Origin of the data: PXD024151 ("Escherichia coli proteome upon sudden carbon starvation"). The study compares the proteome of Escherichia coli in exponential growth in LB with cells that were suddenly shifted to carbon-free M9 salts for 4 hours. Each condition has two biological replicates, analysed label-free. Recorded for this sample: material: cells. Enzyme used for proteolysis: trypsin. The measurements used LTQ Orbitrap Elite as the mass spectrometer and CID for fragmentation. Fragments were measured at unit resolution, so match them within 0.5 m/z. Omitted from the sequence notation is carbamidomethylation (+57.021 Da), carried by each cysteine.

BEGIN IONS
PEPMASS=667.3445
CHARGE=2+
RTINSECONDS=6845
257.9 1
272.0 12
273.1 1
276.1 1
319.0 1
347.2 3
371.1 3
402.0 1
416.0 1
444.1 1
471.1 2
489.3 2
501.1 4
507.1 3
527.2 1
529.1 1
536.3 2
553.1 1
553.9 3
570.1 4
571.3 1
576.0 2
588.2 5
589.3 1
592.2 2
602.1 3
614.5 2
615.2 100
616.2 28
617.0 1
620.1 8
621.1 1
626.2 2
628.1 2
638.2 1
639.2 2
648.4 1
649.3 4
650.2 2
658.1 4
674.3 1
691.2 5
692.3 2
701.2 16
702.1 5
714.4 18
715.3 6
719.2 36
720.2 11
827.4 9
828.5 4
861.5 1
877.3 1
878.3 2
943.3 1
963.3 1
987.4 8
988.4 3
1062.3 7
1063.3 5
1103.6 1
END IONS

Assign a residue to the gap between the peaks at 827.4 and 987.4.
The gap equals 160.0 and corresponds to cysteine (C) with carbamidomethylation, which has a residue mass of 160.0.

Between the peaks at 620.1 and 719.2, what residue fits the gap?
The gap comes to 99.1. The residue that fits is valine (V), residue mass 99.1.

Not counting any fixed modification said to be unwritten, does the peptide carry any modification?
No.

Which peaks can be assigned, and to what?
272.0 is y(2)+ +PR | 371.1 is y(3)+ +V | 615.2 is y(5)+ +PF | 714.4 is y(6)+ +V | 827.4 is y(7)+ +L | 987.4 is y(8)+ +C | 507.1 is b(5)+ | 620.1 is b(6)+ +L | 719.2 is b(7)+ +V | 1062.3 is b(10)+ +PFV | 501.1 is y(4)-NH3+ | 602.1 is b(6)-H2O+ | 701.2 is b(7)-H2O+ | 691.2 is a(7)+ | 616.2 is y(5)+ isotope | 621.1 is b(6)+ isotope | 702.1 is b(7)-H2O+ isotope | 715.3 is y(6)+ isotope | 720.2 is b(7)+ isotope | 828.5 is y(7)+ isotope | 988.4 is y(8)+ isotope | 1063.3 is b(10)+ isotope

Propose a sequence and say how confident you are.
MSGACLVPFVPR
Confidence in the match: 99%
Not ruled out: n/a

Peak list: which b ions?
b5, b6, b7 and b10.